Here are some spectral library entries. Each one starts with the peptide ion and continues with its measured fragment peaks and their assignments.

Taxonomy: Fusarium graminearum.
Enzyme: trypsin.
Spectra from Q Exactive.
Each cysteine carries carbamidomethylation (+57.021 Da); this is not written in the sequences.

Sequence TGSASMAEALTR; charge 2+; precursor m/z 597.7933
84.045 3 imm. E-18
86.097 5 imm. L/I
104.053 3 imm. M
113.071 3
129.103 3
131.082 25 a2
136.076 3
141.067 3 b2-18
143.082 4
145.061 3 int. GS
158.093 4 y1-17
159.077 63 b2
175.120 20 y1
187.145 4
191.086 5 int. SM-28
198.088 8 int. GSA-18
200.104 6
201.087 7 int. AE
209.141 3
210.087 4
216.098 3 int. GSA
218.114 6 a3
219.079 3 int. SM
227.114 3
228.099 53 b3-18
246.109 39 b3
259.141 6 y2-17
271.141 9
272.125 8 int. AEA
276.167 11 y2
283.142 4
290.118 3 int. ASM
299.137 19 b4-18
317.147 6 b4
332.129 3 int. MAE
340.162 5
341.145 4
358.172 3
359.142 3
368.158 8
372.226 3 y3-17
386.168 8 b5-18
389.251 12 y3
404.179 3 b5
424.181 3
430.719 3 y8-18^2
443.260 3 y4-17
460.289 33 y4
472.189 5
490.202 3
588.244 3 b7-18
588.794 3 prec-18^2
589.333 38 y5
660.370 88 y6
791.267 4
791.410 64 y7
860.431 5 y8-18
878.443 100 y8
931.462 3 y9-18
949.480 40 y9
958.493 3
1036.513 26 y10
1037.501 6
1093.534 11 y11
Certainty: 99%

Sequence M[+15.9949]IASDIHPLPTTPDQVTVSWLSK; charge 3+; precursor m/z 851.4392
185.092 6 int. PD-28
213.087 11 int. PD
230.114 7
233.132 100 a2
234.147 16 y2
261.127 30 b2
268.166 7 b3-64
282.146 11
332.164 21 b3
341.147 28 int. PDQ
347.230 14 y3
360.688 11
440.213 9 int. PDQV
451.757 6 y8-17^2
453.208 9 int. SDIH
465.758 8
496.255 10
523.253 7
524.248 26
533.309 17 y4
534.226 8 b5
541.265 6 int. PDQVT
620.342 34 y5
621.829 7 y11-17^2
622.322 12
630.336 18 y11^2
647.309 7 b6
663.350 7
692.363 6
706.394 7
719.411 16 y6
720.374 13 b7-64
721.365 6
734.385 19
756.423 6
757.436 9
758.425 6
779.910 10 y14^2
784.367 19 b7
820.460 55 y7
885.467 6
919.529 23 y8
930.518 9
944.490 6
966.514 6 a9
994.506 21 b9
1015.524 8
1030.560 8 y9-17
1047.588 17 y9
1111.596 8
1139.616 7
1146.598 15 y21^2
1147.104 24 y21^2+i
1162.603 12 y10
1163.621 9
1212.645 6
1259.666 49 y11
1275.648 14 b12-18
1293.648 11 b12
1360.734 8
1558.818 30 y14
1559.817 31 y14+i
1768.963 15 y16
1769.959 18 y16+i
Certainty: 99%

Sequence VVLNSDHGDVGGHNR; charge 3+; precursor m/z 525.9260
110.072 23 imm. H
129.102 9
130.086 5
143.118 70
147.113 11
171.114 21
171.150 100 a2
175.119 14 y1
183.113 5
185.165 16 int. VL-28
199.145 37 b2
213.160 9 int. VL
226.083 8
228.134 10 int. LN
289.162 9 y2
297.121 10
310.115 5 int. DHG
333.177 6
420.211 11
421.213 16
474.724 43 y9^2
483.243 9 y4
491.250 12
492.251 18
523.233 7 y5-17
532.236 9 y10^2
539.258 8
540.266 41 y5
562.282 10
563.287 20
566.749 12 y11-18^2
567.250 12 y11-18^2+i
575.755 24 y11^2
615.754 6
623.769 8 y12-18^2
624.263 26 y12-17^2
632.777 49 y12^2
634.329 14
635.327 14
638.260 13
639.335 42 y6
667.238 9
672.303 5
680.312 19 y13-18^2
680.809 22 y13-17^2
689.319 89 y13^2
738.854 21 y14^2
739.313 13
747.362 6
748.366 14 b7-17
749.370 30
754.363 17 y7
794.356 6 y8-17
796.282 7
811.384 68 y8
838.381 17
860.401 8
877.407 11
878.416 37
909.365 8
948.441 26 y9
1063.469 8 y10
1150.498 10 y11
1264.537 5 y12
Certainty: 99%

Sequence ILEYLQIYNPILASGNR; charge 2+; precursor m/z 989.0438
136.076 8 imm. Y
171.077 2
175.119 6 y1
183.150 2
191.118 3
197.129 3
199.181 22 a2
201.123 2
214.155 5 int. LQ-28
215.139 4 int. LE-28
219.112 3
227.176 25 b2
228.135 3
242.151 10 int. LQ
243.134 11 int. LE
247.108 3
248.320 3
249.160 5 int. YL-28
254.114 8
254.677 3
261.357 2
265.117 4 int. EY-28
277.156 8 int. YL
293.114 10 int. EY
303.266 3
341.217 3
346.183 6 y3
355.235 5 int. LQI
356.219 32 b3
360.192 4
388.188 6 int. LEY-18
405.215 9 int. YLQ
406.198 27 int. LEY
433.216 15 y4
434.225 3
446.273 5
491.285 13 a4
504.253 20 y5
518.301 7 int. YLQI
519.284 23 b4
534.256 6 int. EYLQ
587.338 3
617.339 13 y6
629.330 4
647.342 13
700.425 13
760.425 11 b6
767.442 4
827.478 51 y8
871.452 5
917.700 4
924.499 5 y9-17
941.520 33 y9
961.540 4
1087.551 5 y10-17
1104.582 100 y10
1115.539 5
1217.668 41 y11
1293.499 4
1328.710 15 y12-17
1345.723 46 y12
1458.803 20 y13
1621.879 9 y14
1750.901 7 y15
Certainty: 99%

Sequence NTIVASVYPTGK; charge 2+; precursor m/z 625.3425
87.056 4 a1
87.101 3
102.056 3
110.072 5
120.081 7
129.066 5
129.103 10 y1-18
130.087 3 y1-17
136.076 7 imm. Y
143.082 11
147.113 6 y1
171.077 15
171.113 5 int. VA
172.071 3
175.119 8
185.165 26 int. IV-28
186.124 4 y2-18
187.108 5 y2-17
187.145 6 int. TI-28
188.103 30 a2
197.129 4 int. TI-18
198.088 36 b2-18
199.107 3 int. PT
204.135 14 y2
213.160 13 int. IV
215.140 4 int. TI
216.098 48 b2
240.135 9 int. VAS-18
258.146 6 int. VAS
274.141 4
283.177 11
284.159 5
285.158 4
287.172 3 y3-18
293.161 4
297.157 3
301.188 6 a3
305.183 8 y3
311.172 31 b3-18
312.157 4 b3-17
315.167 4
328.187 11
329.183 25 b3
339.205 5
343.209 8
366.217 3
384.225 13 y4-18
393.214 3
400.229 10
402.236 100 y4
421.209 4 int. ASVY
427.182 4
428.253 5 b4
457.253 37
547.290 5 y5-18
556.325 5
565.300 32 y5
613.343 16
664.370 5 y6
751.401 17 y7
822.438 37 y8
921.506 31 y9
1034.591 9 y10
1035.612 3
Certainty: 99%